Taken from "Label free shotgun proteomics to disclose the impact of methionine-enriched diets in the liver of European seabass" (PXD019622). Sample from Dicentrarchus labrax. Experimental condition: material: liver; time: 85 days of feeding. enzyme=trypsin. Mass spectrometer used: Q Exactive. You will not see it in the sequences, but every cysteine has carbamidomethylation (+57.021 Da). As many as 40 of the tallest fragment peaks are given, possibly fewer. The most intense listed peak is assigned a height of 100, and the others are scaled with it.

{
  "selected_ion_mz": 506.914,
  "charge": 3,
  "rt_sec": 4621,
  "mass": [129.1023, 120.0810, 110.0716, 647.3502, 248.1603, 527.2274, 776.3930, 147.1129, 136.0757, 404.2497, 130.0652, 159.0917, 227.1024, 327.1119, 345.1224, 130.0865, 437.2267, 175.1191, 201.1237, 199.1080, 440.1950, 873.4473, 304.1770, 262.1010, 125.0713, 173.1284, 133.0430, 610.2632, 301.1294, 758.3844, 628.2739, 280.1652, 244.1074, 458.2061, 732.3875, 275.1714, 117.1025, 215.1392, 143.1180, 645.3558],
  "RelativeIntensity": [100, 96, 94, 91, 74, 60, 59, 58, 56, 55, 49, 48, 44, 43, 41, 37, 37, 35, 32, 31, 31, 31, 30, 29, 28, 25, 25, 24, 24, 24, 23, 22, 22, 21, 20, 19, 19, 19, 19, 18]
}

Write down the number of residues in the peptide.
A total of 14 residues.

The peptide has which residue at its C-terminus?
Lysine, K.

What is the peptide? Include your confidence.
  CPSLSTPEGWGVTK (99%)

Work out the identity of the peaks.
129.1023	y1-H2O
130.0865	y1-NH3
133.0430	a1
147.1129	y1
159.0917	imm(W)
173.1284	int. SL-CO
199.1080	int. TP
201.1237	int. SL
227.1024	int. PE
244.1074	int. GW
248.1603	y2
301.1294	int. GWG
327.1119	b3-H2O
345.1224	b3
404.2497	y4
437.2267	y8^2+
440.1950	b4-H2O
458.2061	b4
527.2274	b5-H2O
628.2739	b6-H2O
647.3502	y6
758.3844	y7-H2O
776.3930	y7
873.4473	y8

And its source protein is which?
Hcy-binding domain-containing protein (A0A8C4IDY6), residues 357 to 370.